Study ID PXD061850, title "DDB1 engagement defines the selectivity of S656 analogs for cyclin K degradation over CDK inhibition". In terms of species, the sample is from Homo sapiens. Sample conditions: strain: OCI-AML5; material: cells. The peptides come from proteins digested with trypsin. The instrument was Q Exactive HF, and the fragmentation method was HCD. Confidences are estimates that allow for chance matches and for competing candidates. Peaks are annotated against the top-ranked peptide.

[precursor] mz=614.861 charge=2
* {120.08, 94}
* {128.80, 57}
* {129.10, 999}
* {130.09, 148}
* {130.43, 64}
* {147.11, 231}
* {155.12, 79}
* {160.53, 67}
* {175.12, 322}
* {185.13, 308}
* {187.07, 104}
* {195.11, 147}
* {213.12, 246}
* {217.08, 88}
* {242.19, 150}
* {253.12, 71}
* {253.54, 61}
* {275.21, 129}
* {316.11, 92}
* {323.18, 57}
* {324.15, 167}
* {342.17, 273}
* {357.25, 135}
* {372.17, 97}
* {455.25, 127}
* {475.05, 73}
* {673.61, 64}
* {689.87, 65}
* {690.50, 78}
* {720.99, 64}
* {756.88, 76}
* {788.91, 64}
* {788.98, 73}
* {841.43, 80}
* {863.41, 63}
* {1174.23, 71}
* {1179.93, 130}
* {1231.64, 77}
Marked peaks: {"y1 +K": 147.11, "y2 +K": 275.21, "b2 +[Delta:H(2)C(2)]-VS": 213.12, "b3 +E": 342.17, "b4 +L": 455.25, "b7 +KEE": 841.43, "y1-H2O": 129.10, "y1-NH3": 130.09, "b2-H2O": 195.11, "b3-H2O": 324.15, "a2": 185.13, "internal-EEL": 372.17}
Leading candidate: [Delta:H(2)C(2)]-VSELKEELKK
Certainty: 0.85
Lower-ranked matches: another sequence or form [0.15]
Theoretical neutral mass: 1227.7075 Da; Intensity explained: 56%; Bond coverage: 6 of 9